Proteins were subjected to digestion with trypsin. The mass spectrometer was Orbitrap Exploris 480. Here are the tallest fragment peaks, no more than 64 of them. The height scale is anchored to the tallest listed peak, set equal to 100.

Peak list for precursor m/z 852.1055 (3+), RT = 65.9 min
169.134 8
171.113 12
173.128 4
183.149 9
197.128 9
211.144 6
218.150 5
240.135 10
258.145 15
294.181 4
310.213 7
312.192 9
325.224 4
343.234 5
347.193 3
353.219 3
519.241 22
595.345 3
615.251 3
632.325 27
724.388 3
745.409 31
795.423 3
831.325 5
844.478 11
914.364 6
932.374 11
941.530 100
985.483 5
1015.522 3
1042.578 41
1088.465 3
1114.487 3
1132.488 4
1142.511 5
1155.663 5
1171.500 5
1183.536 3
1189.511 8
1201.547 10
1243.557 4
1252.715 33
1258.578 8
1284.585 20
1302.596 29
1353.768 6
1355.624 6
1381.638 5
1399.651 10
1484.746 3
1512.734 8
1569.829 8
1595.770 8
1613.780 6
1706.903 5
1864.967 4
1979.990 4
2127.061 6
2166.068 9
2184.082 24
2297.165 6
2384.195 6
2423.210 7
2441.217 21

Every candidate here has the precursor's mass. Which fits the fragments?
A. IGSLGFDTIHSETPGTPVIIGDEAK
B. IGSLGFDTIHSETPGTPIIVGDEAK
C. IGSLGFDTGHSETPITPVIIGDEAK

Answer: C
Count of matched b and y ions: 19 for A, 17 for B and 28 for C.

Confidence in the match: firm
Fragment annotation:
| m/z | ion |
|---|---|
| 169.134 | int(PV-CO) |
| 171.113 | b2 |
| 183.149 | int(PI-CO) |
| 197.128 | int(PV) |
| 211.144 | int(PI) |
| 218.150 | y2 |
| 240.135 | b3-H2O |
| 258.145 | b3 |
| 294.181 | int(TPI-H2O) |
| 310.213 | int(PVI) |
| 312.192 | int(TPI) |
| 347.193 | y3 |
| 353.219 | b4-H2O |
| 519.241 | y5 |
| 595.345 | int(PVIIGD) |
| 632.325 | y6 |
| 745.409 | y7 |
| 844.478 | y8 |
| 941.530 | y9 |
| 985.483 | b10 |
| 1042.578 | y10 |
| 1155.663 | y11 |
| 1183.536 | b12-H2O |
| 1201.547 | b12 |
| 1252.715 | y12 |
| 1284.585 | b13-H2O |
| 1302.596 | b13 |
| 1353.768 | y13 |
| 1381.638 | b14-H2O |
| 1399.651 | b14 |
| 1484.746 | a15 |
| 1512.734 | b15 |
| 1569.829 | y15 |
| 1595.770 | b16-H2O |
| 1613.780 | b16 |
| 1706.903 | y16 |
| 1864.967 | y18 |
| 1979.990 | y19 |
| 2127.061 | y20 |
| 2166.068 | y21-H2O |
| 2184.082 | y21 |
| 2297.165 | y22 |
| 2384.195 | y23 |
| 2423.210 | y24-H2O |
| 2441.217 | y24 |